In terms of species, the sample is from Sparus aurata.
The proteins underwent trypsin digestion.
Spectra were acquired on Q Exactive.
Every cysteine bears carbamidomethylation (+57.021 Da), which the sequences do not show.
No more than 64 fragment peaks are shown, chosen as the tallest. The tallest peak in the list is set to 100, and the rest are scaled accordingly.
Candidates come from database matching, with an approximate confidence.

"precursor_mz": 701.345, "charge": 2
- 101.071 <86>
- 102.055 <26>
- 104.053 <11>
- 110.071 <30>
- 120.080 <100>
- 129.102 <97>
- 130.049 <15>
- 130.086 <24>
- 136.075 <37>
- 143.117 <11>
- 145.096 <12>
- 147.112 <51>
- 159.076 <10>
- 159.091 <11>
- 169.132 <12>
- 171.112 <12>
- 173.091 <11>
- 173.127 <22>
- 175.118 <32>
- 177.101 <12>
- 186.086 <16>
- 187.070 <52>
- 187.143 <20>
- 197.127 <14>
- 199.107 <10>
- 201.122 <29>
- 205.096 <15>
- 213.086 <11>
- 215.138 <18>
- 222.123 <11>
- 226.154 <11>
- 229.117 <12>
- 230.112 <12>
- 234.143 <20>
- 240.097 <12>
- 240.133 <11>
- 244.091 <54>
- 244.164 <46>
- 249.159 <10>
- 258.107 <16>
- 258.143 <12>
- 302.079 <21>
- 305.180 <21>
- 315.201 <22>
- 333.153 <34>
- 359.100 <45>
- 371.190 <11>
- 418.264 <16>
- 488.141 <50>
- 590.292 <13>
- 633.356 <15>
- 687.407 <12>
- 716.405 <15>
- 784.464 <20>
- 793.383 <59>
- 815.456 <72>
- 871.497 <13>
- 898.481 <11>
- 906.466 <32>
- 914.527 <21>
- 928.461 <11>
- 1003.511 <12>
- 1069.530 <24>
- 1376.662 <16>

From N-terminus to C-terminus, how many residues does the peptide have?
It has 12 residues.

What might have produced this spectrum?
FGQYLCSQLASK [confident]

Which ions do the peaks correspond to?
147.112 y1
234.143 y2
305.180 y3
418.264 y4
633.356 y6
793.383 y7
906.466 y8
1069.530 y9
205.096 b2
333.153 b3
129.102 y1-H2O
130.086 y1-NH3
590.292 y10-H2O^2+
177.101 a2
101.071 imm. Q
120.080 imm. F
136.075 imm. Y

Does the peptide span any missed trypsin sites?
None were missed.

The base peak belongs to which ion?
m/z 120.080 is labelled imm. F, which refers to the immonium ion of phenylalanine.